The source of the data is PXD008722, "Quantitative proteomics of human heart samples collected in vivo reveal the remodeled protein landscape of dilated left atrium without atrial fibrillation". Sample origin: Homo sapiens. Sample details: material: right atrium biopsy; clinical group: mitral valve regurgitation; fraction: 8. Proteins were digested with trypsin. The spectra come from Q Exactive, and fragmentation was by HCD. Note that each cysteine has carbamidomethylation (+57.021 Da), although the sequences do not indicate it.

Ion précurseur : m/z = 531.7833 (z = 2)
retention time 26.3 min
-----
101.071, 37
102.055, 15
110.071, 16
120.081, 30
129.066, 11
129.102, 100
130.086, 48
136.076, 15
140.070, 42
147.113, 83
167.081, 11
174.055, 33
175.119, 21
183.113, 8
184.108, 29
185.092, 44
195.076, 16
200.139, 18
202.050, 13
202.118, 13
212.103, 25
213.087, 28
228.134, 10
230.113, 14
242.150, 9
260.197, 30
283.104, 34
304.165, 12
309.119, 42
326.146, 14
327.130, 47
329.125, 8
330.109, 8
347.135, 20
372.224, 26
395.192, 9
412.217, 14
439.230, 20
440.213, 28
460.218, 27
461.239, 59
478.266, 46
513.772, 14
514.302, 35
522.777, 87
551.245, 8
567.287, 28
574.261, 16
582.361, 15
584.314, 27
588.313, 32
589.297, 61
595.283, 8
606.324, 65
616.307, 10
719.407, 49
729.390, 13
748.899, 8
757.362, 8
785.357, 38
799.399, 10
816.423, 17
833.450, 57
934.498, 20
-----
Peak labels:
- 147.113: y1
- 260.197: y2
- 478.266: y3
- 606.324: y4
- 719.407: y5
- 833.450: y6
- 934.498: y7
- 230.113: b2
- 129.102: y1-H2O
- 130.086: y1-NH3
- 461.239: y3-NH3
- 588.313: y4-H2O
- 589.297: y4-NH3
- 816.423: y6-NH3
- 212.103: b2-H2O
- 213.087: b2-NH3
- 326.146: b3-H2O
- 327.130: b3-NH3
- 439.230: b4-H2O
- 440.213: b4-NH3
- 567.287: b5-H2O
- 785.357: b6-H2O
- 101.071: a1
- 202.118: a2
- 522.777: precursor-H2O²⁺
- 200.139: int(NL-CO)
- 228.134: int(NL)
- 242.150: int(LQ)
- 347.135: int(QW[Dioxidation])
- 460.218: int(LQW[Dioxidation])
- 574.261: int(NLQW[Dioxidation])
Putative IDs: {"QTNLQW[Dioxidation]IK": "90%"}
Molecular formula: C47H75N13O15
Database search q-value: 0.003
Protein's organism: Homo sapiens
Precursor neutral mass: 1061.552 Da